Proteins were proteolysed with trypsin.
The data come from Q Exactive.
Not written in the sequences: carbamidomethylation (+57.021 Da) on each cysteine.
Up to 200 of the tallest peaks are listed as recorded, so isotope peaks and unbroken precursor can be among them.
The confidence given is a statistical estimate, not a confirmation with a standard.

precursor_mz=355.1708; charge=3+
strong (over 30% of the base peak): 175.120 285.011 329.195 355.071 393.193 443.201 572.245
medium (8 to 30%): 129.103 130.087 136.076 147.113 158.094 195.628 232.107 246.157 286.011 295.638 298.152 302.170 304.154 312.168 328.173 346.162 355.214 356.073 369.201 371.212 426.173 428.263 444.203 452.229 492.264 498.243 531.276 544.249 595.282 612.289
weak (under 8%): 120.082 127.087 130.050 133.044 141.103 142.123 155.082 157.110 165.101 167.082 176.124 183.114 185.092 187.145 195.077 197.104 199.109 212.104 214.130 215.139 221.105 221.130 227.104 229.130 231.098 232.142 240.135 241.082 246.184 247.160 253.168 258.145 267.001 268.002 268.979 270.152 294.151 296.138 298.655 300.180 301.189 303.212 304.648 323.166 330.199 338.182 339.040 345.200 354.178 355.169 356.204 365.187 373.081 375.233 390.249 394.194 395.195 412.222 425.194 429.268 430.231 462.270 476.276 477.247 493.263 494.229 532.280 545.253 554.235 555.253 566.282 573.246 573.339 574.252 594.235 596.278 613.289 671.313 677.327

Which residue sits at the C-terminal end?
It is arginine (R).

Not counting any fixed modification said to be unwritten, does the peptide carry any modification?
Yes, this peptide has oxidation on M7.

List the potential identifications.
RGNDEVM(ox)AR (confidence 0.99)

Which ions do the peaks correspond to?
y1-18 157.110, y1-17 158.094, y1 175.120, y1+i 176.124, b2-17 197.104, b2 214.130, y2-17 229.130, y2 246.157, y2+i 247.160, a3 300.180, b3 328.173, y3-64 329.195, y3-64+i 330.199, precursor^3 355.169, y3 393.193, y3+i 394.194, y3+2i 395.195, b4-18 425.194, b4-17 426.173, y4-64 428.263, y4-64+i 429.268, b4 443.201, b4+i 444.203, y4 492.264, y4+i 493.263, a5 544.249, a5+i 545.253, b5-18 554.235, b5 572.245, b5+i 573.246, b5+2i 574.252, b6 671.313

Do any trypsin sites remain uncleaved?
The number of missed sites is 1: after R1.